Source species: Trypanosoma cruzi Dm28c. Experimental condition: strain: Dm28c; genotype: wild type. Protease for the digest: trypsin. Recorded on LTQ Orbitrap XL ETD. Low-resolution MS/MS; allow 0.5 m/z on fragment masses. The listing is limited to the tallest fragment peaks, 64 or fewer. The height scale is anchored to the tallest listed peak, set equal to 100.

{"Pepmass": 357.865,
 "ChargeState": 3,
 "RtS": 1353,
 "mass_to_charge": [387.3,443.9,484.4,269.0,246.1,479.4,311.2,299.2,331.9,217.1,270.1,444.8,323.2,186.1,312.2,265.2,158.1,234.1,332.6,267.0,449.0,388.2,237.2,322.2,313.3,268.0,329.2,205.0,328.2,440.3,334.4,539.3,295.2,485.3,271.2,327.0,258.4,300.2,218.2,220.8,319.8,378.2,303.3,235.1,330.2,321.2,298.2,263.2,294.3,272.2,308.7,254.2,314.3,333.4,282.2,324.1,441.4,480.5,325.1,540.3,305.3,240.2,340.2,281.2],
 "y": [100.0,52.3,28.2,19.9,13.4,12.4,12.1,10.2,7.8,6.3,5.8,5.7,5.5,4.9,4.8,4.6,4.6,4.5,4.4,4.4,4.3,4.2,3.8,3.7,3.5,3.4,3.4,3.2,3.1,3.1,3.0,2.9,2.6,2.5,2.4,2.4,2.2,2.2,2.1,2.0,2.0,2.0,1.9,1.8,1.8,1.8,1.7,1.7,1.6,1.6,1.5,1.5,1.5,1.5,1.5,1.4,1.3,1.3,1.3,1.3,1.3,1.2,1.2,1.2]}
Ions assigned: 539.3 y4, 387.3 y6 2+ +PH, 443.9 y7 2+ +I, 479.4 y8 2+ +A, 186.1 b2 +NA, 299.2 b3 +I, 540.3 y4 isotope
First choice: NAIPHVHQR (99%)
Modified residues: none
Formula: C46H74N18O12
Calculated monoisotopic mass: 1070.5734 Da
Intensity explained: 45%
Bonds covered: 4 of 8
Species: Trypanosoma cruzi
Neutral mass: 1070.573 Da
Order taken from the database: P4-H5, V6-R9